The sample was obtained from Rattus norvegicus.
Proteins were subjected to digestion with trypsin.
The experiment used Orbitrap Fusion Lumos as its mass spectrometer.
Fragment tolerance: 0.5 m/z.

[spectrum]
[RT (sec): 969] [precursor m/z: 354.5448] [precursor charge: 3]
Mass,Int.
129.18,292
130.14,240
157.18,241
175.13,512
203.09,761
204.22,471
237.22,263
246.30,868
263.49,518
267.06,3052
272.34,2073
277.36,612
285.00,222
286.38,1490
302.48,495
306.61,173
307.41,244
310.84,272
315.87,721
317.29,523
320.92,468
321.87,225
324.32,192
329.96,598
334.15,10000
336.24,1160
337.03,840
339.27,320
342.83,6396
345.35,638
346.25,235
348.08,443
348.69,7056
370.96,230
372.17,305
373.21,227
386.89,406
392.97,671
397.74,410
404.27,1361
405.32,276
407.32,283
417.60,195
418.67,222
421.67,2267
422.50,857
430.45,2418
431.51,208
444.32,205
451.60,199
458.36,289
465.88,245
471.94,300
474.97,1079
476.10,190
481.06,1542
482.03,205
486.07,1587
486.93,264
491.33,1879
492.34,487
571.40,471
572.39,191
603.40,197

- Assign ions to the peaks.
  317.29 (y3), 404.27 (y4), 491.33 (y5), 246.30 (y5²⁺), 474.97 (y9²⁺), 571.40 (b5), 286.38 (b5²⁺), 348.69 (parent-H2O³⁺), 405.32 (y4 isotope), 492.34 (y5 isotope), 572.39 (b5 isotope)

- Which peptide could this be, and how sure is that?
  #1 IKESLSSIGK (99%)

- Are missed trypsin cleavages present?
  1, located after K2.

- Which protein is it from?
  Protein FAM136A (Fam136a, B0BN94), residues 129 to 138.

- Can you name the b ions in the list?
  b5.

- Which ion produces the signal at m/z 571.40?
  m/z 571.40 corresponds to b5, i.e. the first 5 residues (IKESL), charge 1+.